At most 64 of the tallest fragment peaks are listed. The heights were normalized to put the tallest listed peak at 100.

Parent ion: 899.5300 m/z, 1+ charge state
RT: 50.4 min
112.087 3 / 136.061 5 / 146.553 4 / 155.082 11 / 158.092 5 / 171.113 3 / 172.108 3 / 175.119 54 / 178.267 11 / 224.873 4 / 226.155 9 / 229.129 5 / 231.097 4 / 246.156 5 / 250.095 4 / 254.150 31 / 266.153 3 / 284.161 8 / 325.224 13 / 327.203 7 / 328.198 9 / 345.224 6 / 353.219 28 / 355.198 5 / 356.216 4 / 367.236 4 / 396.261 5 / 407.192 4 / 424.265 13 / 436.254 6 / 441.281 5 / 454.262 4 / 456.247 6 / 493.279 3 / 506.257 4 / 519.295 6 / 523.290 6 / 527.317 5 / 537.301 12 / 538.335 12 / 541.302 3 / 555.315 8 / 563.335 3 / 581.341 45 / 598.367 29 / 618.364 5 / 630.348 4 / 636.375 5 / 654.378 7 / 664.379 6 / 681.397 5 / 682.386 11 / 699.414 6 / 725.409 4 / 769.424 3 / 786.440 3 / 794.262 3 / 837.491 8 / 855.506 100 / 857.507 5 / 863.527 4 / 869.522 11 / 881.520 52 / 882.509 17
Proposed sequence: ISTPGVVAR
How sure: 0.99
Modified residues: none
Share of listed intensity explained: 54%
Protein match: Importin subunit alpha-5 (KPNA1, P52294)
Position in protein: 122-130
Protein's organism: Homo sapiens
Annotation:
imm(R-NH3)	112.087
PG internal	155.082
VA internal	171.113
y1	175.119
y2	246.156
PGV internal	254.150
GVVA internal	327.203
y3	345.224
PGVV internal	353.219
TPGV internal	355.198
b5	456.247
a6	527.317
b6-H2O	537.301
b6	555.315
y6-NH3	581.341
y6	598.367
b7-H2O	636.375
b7	654.378
y7-H2O	681.397
y7-NH3	682.386
y7	699.414
y8-NH3	769.424
y8	786.440
precursor-H2O	881.520
precursor-NH3	882.509

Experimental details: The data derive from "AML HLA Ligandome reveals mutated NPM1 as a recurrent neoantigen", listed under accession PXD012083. Source species: Homo sapiens. Experimental condition: clinical group: acute myeloid leukemia; extract: HLA-bound peptides (immunoprecipitation). The spectra come from peptides that were not subjected to protease digestion. MS2 fragmentation method: HCD.